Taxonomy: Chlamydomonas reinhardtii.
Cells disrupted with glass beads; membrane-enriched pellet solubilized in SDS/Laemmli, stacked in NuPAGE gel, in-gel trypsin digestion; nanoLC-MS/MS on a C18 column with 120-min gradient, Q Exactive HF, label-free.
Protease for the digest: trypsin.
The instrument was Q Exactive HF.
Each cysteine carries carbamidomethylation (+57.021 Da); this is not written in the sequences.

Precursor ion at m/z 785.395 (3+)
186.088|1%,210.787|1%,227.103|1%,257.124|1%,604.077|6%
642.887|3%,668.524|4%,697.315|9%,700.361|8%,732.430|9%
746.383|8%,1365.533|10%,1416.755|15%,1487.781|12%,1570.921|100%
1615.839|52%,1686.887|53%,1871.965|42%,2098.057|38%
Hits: {"ANAPEGQAGAAPAARPGGAPAAGGGGPR": "90%"}
Chemical formula: C97H156N36O33
Calculated monoisotopic mass: 2353.1636 Da
Protein: ER membrane protein complex subunit 10 (CHLRE_14g618950v5, A0A2K3CXT6)
Location: 239-266
Protein's organism: Chlamydomonas reinhardtii
Neutral mass: 2353.163 Da
Order taken from the database: A1-N2, P4-E5, G6-Q7, G9-A10, P12-R28
Assigned peaks: 186.088 -> b2 | 227.103 -> int(PE) | 257.124 -> b3 | 700.361 -> y17-NH3 2+ | 1416.755 -> y17 | 1487.781 -> y18 | 1615.839 -> y20 | 1686.887 -> y21 | 1871.965 -> y23 | 2098.057 -> y25